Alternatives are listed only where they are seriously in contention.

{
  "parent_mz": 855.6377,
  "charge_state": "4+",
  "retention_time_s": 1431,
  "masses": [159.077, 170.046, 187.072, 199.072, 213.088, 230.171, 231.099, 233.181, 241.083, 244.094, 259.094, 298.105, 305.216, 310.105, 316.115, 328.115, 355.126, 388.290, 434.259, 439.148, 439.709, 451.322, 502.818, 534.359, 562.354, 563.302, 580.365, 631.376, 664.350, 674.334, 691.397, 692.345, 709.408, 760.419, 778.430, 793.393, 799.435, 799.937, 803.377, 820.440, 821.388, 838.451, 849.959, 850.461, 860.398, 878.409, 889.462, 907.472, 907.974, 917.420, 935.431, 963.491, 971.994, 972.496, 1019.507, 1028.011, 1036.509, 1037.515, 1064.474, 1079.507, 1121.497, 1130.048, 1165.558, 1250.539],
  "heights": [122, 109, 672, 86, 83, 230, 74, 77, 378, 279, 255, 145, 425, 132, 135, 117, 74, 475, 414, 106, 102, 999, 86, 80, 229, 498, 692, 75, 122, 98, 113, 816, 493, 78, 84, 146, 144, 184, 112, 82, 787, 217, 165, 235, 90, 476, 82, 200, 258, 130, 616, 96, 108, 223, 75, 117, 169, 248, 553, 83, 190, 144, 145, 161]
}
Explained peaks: 451.322 y1+; 580.365 y2+; 709.408 y3+; 838.451 y4+; 434.259 b1+; 563.302 b2+; 692.345 b3+; 821.388 b4+; 878.409 b5+; 935.431 b6+; 1064.474 b7+; 1121.497 b8+; 1250.539 b9+; 562.354 y2-H2O+; 691.397 y3-H2O+; 820.440 y4-H2O+; 1036.509 y6-H3PO4+; 1165.558 y7-H3PO4+; 799.435 y8-H3PO4++; 849.959 y9-H3PO4++; 907.472 y10-H3PO4++; 971.994 y11-H3PO4++; 674.334 b3-H2O+; 803.377 b4-H2O+; 860.398 b5-H2O+; 917.420 b6-H2O+; 664.350 a3+; 793.393 a4+; 159.077 int. EG-CO; 187.072 int. EG; 231.099 int. EE-CO; 241.083 int. EE-H2O; 244.094 int. EGG; 259.094 int. EE; 298.105 int. EEG-H2O; 316.115 int. EEG; 534.359 int. TK(tmtpro); 778.430 int. EDTK(tmtpro); 305.216 intact tag; 799.937 y8-H3PO4++ iso1; 850.461 y9-H3PO4++ iso1; 907.974 y10-H3PO4++ iso1; 972.496 y11-H3PO4++ iso1
Suggested sequence: (tmtpro)-EEEEGGEGEEEDTK(tmtpro)ES(ph)EEEEK(tmtpro)
Chance of being right: 0.99
Lower-ranked matches: -
Mods: a TMTpro tag on the N-terminus, a TMTpro tag on K14, phosphorylation on S16 and a TMTpro tag on K21 | Molecular formula: C118[13C]21H219N26[15N]6O64P | Calculated monoisotopic mass: 3418.5130 Da | Mass error: +2.5 ppm | Share of listed intensity explained: 82% | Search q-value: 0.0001 | Protein's organism: Mus musculus | Neutral mass: 3418.522 Da | Order not fixed by the main ion series: E10-E17

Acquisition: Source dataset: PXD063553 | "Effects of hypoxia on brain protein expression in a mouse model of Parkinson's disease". The sample analysed here came from Mus musculus. Conditions of this sample: strain: C57BL/6J; material: substantia nigra; extract: phosphopeptide enrichment (Fe-NTA); method: TMTpro multiplex, Orbitrap LC-MS/MS; mixed conditions: alpha-synuclein monomer or preformed fibril injection, normoxia (21% oxygen) or hypoxia (11% oxygen). The peptides come from proteins digested with trypsin. Ion dissociation was performed by HCD.